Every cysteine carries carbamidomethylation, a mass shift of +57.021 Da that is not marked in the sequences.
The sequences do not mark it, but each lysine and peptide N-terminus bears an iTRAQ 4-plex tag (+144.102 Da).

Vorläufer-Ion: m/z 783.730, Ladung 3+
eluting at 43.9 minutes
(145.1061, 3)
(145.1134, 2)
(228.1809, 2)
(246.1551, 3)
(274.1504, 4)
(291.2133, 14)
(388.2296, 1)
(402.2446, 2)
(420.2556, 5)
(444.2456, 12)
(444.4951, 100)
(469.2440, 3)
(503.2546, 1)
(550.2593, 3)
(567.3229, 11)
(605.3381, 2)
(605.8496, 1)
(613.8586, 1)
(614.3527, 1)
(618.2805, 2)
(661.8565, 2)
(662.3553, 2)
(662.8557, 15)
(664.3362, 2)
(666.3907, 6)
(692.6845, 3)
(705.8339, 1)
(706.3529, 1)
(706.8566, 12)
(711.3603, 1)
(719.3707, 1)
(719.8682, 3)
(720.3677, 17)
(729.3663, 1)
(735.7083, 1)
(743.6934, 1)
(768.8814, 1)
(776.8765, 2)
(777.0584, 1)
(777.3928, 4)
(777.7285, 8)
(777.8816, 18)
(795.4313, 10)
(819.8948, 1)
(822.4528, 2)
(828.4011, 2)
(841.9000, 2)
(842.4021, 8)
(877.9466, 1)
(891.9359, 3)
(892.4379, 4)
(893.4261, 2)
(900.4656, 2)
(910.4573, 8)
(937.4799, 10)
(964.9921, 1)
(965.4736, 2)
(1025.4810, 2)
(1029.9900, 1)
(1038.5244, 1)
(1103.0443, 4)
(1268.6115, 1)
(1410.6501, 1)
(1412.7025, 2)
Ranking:
  EFEKDKDDDEVFEK [99%]
PTMs: only the fixed ones; Elemental formula: C93[13C]12H161N21[15N]4O35; Calculated mass: 2348.1871 Da; Share of listed intensity explained: 57%; Bonds covered: 13 of 13; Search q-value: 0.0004; From protein: Eukaryotic translation initiation factor 4 gamma 1 (EIF4G1, Q04637); Position in protein: 850-863; Taxon: Homo sapiens; Precursor neutral mass: 2348.168 Da; Order not shown by the fragments: none
Fragment assignments:
145.1061	intact tag
246.1551	a1
274.1504	b1
291.2133	y1
388.2296	int KD
402.2446	y2-H2O
420.2556	y2
469.2440	b5++
503.2546	int DKD
550.2593	b3
567.3229	y3
605.3381	b6++
605.8496	b6++ M+1
618.2805	int DKDD
662.8557	b7++
664.3362	int FEKD
666.3907	y4
692.6845	y13+++
706.8566	y9++
711.3603	b8-H2O++
720.3677	b8++
768.8814	b9-H2O++
777.7285	prec-H2O+++
777.8816	b9++
795.4313	y5
822.4528	b4
842.4021	b10++
891.9359	b11++
892.4379	b11++ M+1
893.4261	y6-NH3
900.4656	y11++
910.4573	y6
937.4799	b5
964.9921	y12++
965.4736	b12++
1025.4810	y7
1029.9900	b13++
1038.5244	y13++
1412.7025	y9

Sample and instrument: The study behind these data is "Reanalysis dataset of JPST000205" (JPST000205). The sample is from Homo sapiens. The protease here was trypsin. The mass spectrometer was LTQ Orbitrap Velos.